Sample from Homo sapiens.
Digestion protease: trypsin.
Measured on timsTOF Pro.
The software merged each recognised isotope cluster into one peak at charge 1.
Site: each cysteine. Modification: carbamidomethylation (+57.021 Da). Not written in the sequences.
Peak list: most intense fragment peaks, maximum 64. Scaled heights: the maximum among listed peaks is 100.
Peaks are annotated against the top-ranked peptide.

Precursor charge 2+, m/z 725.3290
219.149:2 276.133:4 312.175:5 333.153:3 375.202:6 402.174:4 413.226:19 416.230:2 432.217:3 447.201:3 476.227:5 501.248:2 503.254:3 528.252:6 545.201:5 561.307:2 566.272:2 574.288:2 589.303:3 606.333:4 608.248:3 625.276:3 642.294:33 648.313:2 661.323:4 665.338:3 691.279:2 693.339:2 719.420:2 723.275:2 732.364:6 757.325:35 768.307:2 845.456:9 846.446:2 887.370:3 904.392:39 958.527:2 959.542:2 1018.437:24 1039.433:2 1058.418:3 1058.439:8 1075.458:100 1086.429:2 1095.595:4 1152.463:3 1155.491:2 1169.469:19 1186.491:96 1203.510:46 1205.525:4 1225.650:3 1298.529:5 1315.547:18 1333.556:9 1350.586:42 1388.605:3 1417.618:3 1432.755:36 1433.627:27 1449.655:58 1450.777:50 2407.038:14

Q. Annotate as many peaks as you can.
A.
* 1075.458 = y9
* 1186.491 = y10-NH3
* 1449.655 = precursor
* 1203.510 = y10
* 1350.586 = y11
* 904.392 = y7
* 757.325 = y6
* 642.294 = y5
* 1018.437 = y8
* 413.226 = y3
* 1333.556 = y11-NH3
* 1058.439 = y9-NH3
* 528.252 = y4
* 375.202 = b3
* 312.175 = y2
* 276.133 = int(FQ)
* 447.201 = int(FQGN)
* 887.370 = y7-NH3
* 625.276 = y5-NH3
* 665.338 = a6
* 333.153 = int(FQG)
* 432.217 = b4
* 693.339 = b6
* 219.149 = a2

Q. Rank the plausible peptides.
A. VFQGNFDNDTHR
ID confidence: 99%
Not ruled out: none in contention